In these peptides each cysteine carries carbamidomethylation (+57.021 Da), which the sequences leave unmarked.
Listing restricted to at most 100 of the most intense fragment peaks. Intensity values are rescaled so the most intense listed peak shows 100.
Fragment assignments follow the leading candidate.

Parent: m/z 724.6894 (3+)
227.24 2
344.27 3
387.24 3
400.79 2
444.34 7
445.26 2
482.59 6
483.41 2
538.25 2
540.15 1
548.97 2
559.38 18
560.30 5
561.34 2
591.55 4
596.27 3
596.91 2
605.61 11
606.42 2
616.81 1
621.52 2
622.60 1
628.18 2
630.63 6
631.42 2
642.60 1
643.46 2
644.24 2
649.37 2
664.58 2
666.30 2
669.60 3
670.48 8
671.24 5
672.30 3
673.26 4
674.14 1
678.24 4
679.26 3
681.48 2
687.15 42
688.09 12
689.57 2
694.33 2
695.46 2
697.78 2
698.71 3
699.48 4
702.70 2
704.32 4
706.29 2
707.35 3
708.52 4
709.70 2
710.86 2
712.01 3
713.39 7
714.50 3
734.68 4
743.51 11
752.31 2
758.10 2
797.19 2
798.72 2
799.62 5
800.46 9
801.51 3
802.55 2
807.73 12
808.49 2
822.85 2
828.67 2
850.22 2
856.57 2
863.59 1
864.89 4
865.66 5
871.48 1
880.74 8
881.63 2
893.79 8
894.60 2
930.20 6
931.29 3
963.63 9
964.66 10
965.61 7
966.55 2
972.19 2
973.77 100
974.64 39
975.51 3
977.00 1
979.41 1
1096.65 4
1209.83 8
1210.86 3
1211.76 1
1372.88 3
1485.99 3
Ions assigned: y3 +PDR at 387.24, y4 +G at 444.34, y5 +N[Deamidated] at 559.38, y6^2 +Q at 344.27, y7 +L at 800.46, y8 +Y at 963.63, y15^2 at 880.74, y16^2 +V at 930.20, y17^2 +S at 973.77, b2 +LI at 227.24, b10 at 1096.65, b11 +I at 1209.83, b11^2 at 605.61, b12 +Y at 1372.88, b13 +L at 1485.99, b13^2 at 743.51, b14^2 +Q at 807.73, b16^2 +N[Deamidated]G at 893.79, y6-NH3 at 670.48, y17-H2O^2 or b9-H2O at 964.66, y4+i at 445.26, y5+i at 560.30, y7+i at 801.51, b11+i at 1210.86
Proposed peptide: LISVDTEHSNIYLQN[Deamidated]GPDR
Probability: 0.90
Mods: deamidation on N15
Bond coverage: 10 of 18
Protein match: Ceruloplasmin (CP, P00450)
Measured neutral mass: 2171.046 Da
Stretches of unproven order: D5-N10, P17-R19

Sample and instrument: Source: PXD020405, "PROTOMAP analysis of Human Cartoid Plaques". Sample source (organism): Homo sapiens. The study compares the proteome of ruptured (ulcerated) regions of human carotid atherosclerotic plaques with stable plaque tissue from the same specimens, using the PROTOMAP approach. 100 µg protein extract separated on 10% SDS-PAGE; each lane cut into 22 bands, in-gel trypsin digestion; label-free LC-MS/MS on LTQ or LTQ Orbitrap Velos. Conditions of this sample: material: carotid atherosclerotic plaque tissue; clinical group: carotid atherosclerosis; method: SDS-PAGE in-gel tryptic digest, label-free LC-MS/MS; fraction: gel band 1. Proteolysis was carried out with trypsin. Fragmentation was done with CID. Fragment m/z values are accurate only to about 0.5.